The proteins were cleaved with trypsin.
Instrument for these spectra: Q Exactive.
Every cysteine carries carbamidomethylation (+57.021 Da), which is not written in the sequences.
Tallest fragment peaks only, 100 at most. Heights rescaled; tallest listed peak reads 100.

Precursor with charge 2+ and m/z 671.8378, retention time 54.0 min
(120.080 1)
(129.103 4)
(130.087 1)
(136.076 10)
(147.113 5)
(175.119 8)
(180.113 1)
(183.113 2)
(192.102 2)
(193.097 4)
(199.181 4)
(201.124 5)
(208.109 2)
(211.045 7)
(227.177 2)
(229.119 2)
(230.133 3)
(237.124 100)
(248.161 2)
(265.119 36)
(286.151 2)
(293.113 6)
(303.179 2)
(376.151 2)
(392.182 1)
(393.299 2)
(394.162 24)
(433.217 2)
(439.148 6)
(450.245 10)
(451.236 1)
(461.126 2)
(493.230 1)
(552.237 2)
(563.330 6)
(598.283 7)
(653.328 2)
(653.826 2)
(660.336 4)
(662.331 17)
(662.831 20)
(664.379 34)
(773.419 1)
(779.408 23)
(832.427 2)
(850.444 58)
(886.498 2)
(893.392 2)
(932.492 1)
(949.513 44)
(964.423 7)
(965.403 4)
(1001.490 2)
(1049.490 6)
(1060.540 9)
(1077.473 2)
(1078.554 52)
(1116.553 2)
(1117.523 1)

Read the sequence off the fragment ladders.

Precursor at m/z 671.8378 and 2+, hence neutral mass 1341.661 Da.

In the y series, reading runs from the C-terminus and begins at water plus a proton (19.018):
y1 175.119: +156.101 = R
y2 303.179: +128.060 = Q
y3 450.245: +147.066 = F
y4 563.330: +113.085 = L/I
y5 664.379: +101.049 = T
y6 779.408: +115.029 = D
y7 850.444: +71.036 = A
y8 949.513: +99.069 = V
y9 1078.554: +129.041 = E
Gap between the last y ion and the whole peptide (MH+): 264.11 = a gap that fits T + Y (order open)

Start at 1.007 (a proton) and follow the b series from the N-terminus:
b2 265.119: +264.112 = a gap that fits T + Y (order open)
b3 394.162: +129.043 = E
b4 493.230: +99.068 = V

That gives [264.112 Da]EVADTLFQR; these steps do not settle the rest. Leu and Ile weigh the same, so both are written L.

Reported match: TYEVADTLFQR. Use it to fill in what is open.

- TY: calculated 264.111, observed 264.112
Its calculated mass is 1341.656 Da, and the precursor gives 1341.661.

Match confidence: confident, 99%
Fragment ions: 237.124 -> a2, 850.444 -> y7, 1078.554 -> y9, 949.513 -> y8, 265.119 -> b2, 664.379 -> y5, 394.162 -> b3, 779.408 -> y6, 662.831 -> parent-H2O 2+, 450.245 -> y3, 136.076 -> Y immonium, 1060.540 -> y9-H2O, 175.119 -> y1, 293.113 -> int(YE), 563.330 -> y4, 201.124 -> int(EV-CO), 433.217 -> y3-NH3, 303.179 -> y2, 376.151 -> b3-H2O, 832.427 -> y7-H2O, 286.151 -> y2-NH3, 229.119 -> int(EV), 932.492 -> y8-NH3, 493.230 -> b4, 120.080 -> F immonium, 392.182 -> int(YEV)